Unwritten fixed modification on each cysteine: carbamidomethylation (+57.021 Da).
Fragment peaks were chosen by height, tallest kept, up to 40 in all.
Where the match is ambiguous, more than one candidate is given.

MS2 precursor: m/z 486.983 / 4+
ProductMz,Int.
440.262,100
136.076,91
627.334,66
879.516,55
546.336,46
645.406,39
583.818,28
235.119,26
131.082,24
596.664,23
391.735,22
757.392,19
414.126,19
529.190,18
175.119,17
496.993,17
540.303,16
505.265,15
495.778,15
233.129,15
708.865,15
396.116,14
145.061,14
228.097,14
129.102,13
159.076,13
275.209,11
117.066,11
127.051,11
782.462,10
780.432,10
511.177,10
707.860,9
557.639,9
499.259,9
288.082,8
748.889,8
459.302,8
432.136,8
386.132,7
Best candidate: GSGDDPYSSAEPHVSGVKR - near certain
Modifications: none; Theoretical neutral mass: 1943.8973 Da; Share of listed intensity explained: 82%; Protein: Transcription intermediary factor 1-beta (TRIM28, Q13263); Residues: 452-470; Taxon: Homo sapiens; Stretches of unproven order: G1-S2, G3-D5, A10-E11, G16-K18
Assignments: a2 117.066 | b2-H2O 127.051 | internal SA-CO 131.082 | imm. Y 136.076 | b2 145.061 | internal SA 159.076 | y1 175.119 | internal PH 235.119 | internal GDD 288.082 | y7++ 391.735 | b5-H2O 414.126 | b5 432.136 | y8++ 440.262 | y4 459.302 | y9-H2O++ 495.778 | y14+++ 505.265 | b6-H2O 511.177 | b6 529.190 | y10++ 540.303 | y5 546.336 | y11++ 583.818 | y12++ 627.334 | y6 645.406 | y13++ 708.865 | y14++ 757.392 | y7 782.462 | y8 879.516

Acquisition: Taxon: Homo sapiens. Method used for fragmentation: HCD.